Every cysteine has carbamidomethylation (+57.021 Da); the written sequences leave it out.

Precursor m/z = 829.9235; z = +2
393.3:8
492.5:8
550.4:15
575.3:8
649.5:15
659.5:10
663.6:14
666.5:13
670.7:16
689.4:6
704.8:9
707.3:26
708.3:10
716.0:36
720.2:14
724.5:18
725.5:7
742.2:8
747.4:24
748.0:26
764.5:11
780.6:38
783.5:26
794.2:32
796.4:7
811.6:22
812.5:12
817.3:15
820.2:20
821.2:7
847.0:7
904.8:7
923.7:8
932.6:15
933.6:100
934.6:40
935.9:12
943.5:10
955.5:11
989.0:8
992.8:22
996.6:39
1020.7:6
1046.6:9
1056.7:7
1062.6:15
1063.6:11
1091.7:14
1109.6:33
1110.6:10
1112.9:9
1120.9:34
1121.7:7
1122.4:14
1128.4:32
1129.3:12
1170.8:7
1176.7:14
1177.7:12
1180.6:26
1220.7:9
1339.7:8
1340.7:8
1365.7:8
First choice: FYQEVEVDKQVFK, firm
Modifications: none
Formula: C78H115N17O23
Calculated monoisotopic mass: 1657.8352 Da
Mass error: -1.6 ppm
Explained intensity: 10%
Protein: DNA topoisomerase 1 (TOP1, P04786)
Protein positions: 463-475
Protein's organism: Saccharomyces cerevisiae
Measured neutral mass: 1657.832 Da
Ions assigned: 393.3 y3 | 550.4 b4-H2O | 649.5 y5 | 747.4 y6-NH3 or y12-H2O(2+) | 764.5 y6 | 796.4 b6 | 1091.7 y9 | 1220.7 y10 | 1365.7 b11

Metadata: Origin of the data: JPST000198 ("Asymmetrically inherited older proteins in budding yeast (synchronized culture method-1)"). Source organism: Saccharomyces cerevisiae. The study looks for older proteins that are asymmetrically kept by budding yeast mother cells during division. Cells were synchronized in G1 with alpha-factor mating pheromone, then grown through one cycle while newly made proteins were labelled with a stable isotope amino acid. Mother and daughter cells were then separated and analysed in three datasets, each split into fractions. Experimental condition: material: daughter cells; treatment: alpha-factor synchronization; time: one cell cycle after G1 release; fraction: fraction 5. Digestion protease: trypsin. Data acquired on LTQ Orbitrap. Fragment m/z values are accurate only to about 0.5.